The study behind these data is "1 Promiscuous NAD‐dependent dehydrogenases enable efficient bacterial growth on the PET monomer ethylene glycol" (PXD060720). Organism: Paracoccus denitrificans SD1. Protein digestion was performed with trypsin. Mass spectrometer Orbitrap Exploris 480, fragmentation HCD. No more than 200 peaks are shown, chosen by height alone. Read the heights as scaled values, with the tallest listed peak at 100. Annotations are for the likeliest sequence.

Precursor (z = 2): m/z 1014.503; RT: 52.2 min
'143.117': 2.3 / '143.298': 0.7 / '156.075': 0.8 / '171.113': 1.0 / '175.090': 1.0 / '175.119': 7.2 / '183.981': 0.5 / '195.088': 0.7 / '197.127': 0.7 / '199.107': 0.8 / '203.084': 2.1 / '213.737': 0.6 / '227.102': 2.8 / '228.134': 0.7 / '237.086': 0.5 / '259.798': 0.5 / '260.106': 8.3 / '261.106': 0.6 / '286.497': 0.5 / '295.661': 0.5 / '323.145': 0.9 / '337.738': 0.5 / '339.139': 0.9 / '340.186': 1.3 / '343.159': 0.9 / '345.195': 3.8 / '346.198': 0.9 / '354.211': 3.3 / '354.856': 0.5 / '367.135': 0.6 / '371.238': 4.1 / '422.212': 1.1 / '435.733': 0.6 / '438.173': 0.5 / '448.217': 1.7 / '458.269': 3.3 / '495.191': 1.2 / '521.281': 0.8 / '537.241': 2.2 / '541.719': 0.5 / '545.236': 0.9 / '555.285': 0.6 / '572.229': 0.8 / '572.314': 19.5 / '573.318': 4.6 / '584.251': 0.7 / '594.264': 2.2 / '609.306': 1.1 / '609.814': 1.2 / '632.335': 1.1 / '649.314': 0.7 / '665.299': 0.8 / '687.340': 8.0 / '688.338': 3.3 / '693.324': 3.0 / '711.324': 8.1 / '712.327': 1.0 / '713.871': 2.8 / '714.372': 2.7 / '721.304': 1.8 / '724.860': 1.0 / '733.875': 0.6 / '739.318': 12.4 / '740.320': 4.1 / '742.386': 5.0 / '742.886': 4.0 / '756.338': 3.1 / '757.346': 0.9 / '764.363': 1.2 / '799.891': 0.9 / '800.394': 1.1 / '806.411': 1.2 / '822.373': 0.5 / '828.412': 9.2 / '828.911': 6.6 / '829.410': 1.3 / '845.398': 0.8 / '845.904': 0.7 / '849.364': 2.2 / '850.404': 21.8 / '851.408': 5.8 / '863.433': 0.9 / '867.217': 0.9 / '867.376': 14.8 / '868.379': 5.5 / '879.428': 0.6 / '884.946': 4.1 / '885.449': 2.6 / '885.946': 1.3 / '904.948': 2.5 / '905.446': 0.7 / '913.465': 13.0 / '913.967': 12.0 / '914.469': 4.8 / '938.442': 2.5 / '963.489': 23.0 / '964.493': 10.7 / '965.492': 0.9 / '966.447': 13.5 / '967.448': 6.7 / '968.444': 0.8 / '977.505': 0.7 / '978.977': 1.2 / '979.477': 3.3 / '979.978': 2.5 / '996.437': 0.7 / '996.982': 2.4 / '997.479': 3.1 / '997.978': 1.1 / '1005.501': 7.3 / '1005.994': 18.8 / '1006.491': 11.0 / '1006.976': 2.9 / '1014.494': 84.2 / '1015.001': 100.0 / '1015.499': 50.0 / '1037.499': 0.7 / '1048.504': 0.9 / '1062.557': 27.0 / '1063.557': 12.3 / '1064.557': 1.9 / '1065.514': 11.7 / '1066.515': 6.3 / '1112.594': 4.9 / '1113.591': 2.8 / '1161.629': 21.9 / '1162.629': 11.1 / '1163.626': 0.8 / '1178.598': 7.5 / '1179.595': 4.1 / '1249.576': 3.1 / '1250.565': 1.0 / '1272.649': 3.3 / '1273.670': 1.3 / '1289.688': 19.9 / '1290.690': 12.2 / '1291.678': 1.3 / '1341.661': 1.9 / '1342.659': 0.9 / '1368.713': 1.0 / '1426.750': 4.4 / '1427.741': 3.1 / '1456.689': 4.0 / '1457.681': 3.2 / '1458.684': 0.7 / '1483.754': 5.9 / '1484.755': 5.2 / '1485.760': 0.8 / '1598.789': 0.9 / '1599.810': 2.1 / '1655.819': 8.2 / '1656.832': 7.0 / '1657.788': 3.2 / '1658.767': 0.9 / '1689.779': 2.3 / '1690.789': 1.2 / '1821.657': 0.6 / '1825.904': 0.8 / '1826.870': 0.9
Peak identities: y1 at 175.12, y3 at 371.24, y4 at 458.27, y5 at 572.31, y6 at 687.34, y7 at 850.40, y8 at 963.49, y9 at 1062.56, y10 at 1161.63, y11 at 1289.69, y12 at 1426.75, y12++ at 713.87, y13 at 1483.75, y13++ at 742.39, y14 at 1598.79, y14++ at 799.89, y15 at 1655.82, y15++ at 828.41, y16++ at 884.95, y17 at 1825.90, y17++ at 913.47, y18++ at 978.98, b2 at 203.08, b3 at 260.11, b6 at 545.24, b8 at 739.32, b9 at 867.38, b10 at 966.45, b11 at 1065.51, b12 at 1178.60, b13 at 1341.66, b14 at 1456.69, b16 at 1657.79, y3-NH3 at 354.21, y5-NH3 at 555.29, y11-NH3 at 1272.65, y13-NH3++ at 733.88, y17-NH3++ at 904.95, b7-H2O at 584.25, b8-H2O at 721.30, b9-H2O at 849.36, b11-NH3 at 1048.50, a2 at 175.09, a8 at 711.32, precursor-H2O++ at 1005.50, precursor-NH3++ at 1005.99, precursor++ at 1014.49, internal GI-CO at 143.12, internal GI at 171.11, internal GH at 195.09, internal PV at 197.13, internal QV at 228.13, internal GHQ at 323.15, internal GIGD at 343.16, internal GDGH at 367.14, internal GHQV at 422.21, internal DGHQ at 438.17, y5 M+1 at 573.32, y6 M+1 at 688.34, a8 M+1 at 712.33, y12++ M+1 at 714.37, b8 M+1 at 740.32, y13++ M+1 at 742.89, y14++ M+1 at 800.39, y15++ M+1 at 828.91, y15++ M+2 at 829.41, y7 M+1 at 851.41, b9 M+1 at 868.38, y16++ M+1 at 885.45, y16++ M+2 at 885.95, y17-NH3++ M+1 at 905.45, y17++ M+1 at 913.97, y17++ M+2 at 914.47, y8 M+1 at 964.49, y8 M+2 at 965.49, b10 M+1 at 967.45, b10 M+2 at 968.44, precursor-NH3++ M+1 at 1006.49, precursor++ M+1 at 1015.00, precursor++ M+2 at 1015.50, y9 M+1 at 1063.56, y9 M+2 at 1064.56, b11 M+1 at 1066.52, y10 M+1 at 1162.63, y10 M+2 at 1163.63, b12 M+1 at 1179.60, y11 M+1 at 1290.69, b13 M+1 at 1342.66, b14 M+1 at 1457.68, b14 M+2 at 1458.68, y13 M+1 at 1484.76, y13 M+2 at 1485.76, y15 M+1 at 1656.83
Candidate: AMGIGDGHQVVIYDNSPVR (almost certain)
Molecular formula: C87H138N26O28S | Theoretical neutral mass: 2026.9895 Da | Explained intensity: 89% | Bond coverage: 17 of 18 | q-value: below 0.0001 | Protein match: 3-mercaptopyruvate sulfurtransferase (Pden_0631, A1AZP9) | Measured neutral mass: 2026.991 Da